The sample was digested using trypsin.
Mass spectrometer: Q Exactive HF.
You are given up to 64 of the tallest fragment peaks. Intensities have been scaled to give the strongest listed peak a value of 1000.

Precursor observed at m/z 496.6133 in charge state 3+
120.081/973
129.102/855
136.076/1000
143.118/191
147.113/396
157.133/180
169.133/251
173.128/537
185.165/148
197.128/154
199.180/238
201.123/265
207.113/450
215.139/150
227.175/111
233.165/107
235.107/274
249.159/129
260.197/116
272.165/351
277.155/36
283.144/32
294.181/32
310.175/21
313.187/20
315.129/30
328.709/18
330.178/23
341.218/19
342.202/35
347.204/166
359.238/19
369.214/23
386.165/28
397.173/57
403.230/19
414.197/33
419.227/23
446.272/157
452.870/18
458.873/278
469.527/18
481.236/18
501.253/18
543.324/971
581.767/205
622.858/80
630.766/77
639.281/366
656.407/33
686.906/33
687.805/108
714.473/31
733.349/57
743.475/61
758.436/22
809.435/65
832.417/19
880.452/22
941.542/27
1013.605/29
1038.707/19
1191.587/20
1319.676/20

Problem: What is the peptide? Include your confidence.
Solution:
1. AYIAQGEVIPVATR, 99%

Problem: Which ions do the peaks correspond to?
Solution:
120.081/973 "?"
129.102/855 "?"
136.076/1000 "imm Y"
143.118/191 "?"
147.113/396 "?"
157.133/180 "?"
169.133/251 "?"
173.128/537 "?"
185.165/148 "?"
197.128/154 "?"
199.180/238 "?"
201.123/265 "?"
207.113/450 "a2"
215.139/150 "?"
227.175/111 "?"
233.165/107 "?"
235.107/274 "b2"
249.159/129 "?"
260.197/116 "?"
272.165/351 "y5++"
277.155/36 "?"
283.144/32 "?"
294.181/32 "?"
310.175/21 "?"
313.187/20 "internal IAQ"
315.129/30 "internal QGE"
328.709/18 "y6++"
330.178/23 "b3-H2O"
341.218/19 "?"
342.202/35 "internal EVI"
347.204/166 "y3"
359.238/19 "?"
369.214/23 "internal PVAT"
386.165/28 "internal AQGE"
397.173/57 "?"
403.230/19 "?"
414.197/33 "internal QGEV"
419.227/23 "b4"
446.272/157 "y4"
452.870/18 "?"
458.873/278 "?"
469.527/18 "?"
481.236/18 "?"
501.253/18 "?"
543.324/971 "y5"
581.767/205 "?"
622.858/80 "?"
630.766/77 "?"
639.281/366 "?"
656.407/33 "y6"
686.906/33 "?"
687.805/108 "?"
714.473/31 "?"
733.349/57 "b7"
743.475/61 "?"
758.436/22 "?"
809.435/65 "?"
832.417/19 "b8"
880.452/22 "?"
941.542/27 "y9"
1013.605/29 "?"
1038.707/19 "?"
1191.587/20 "?"
1319.676/20 "?"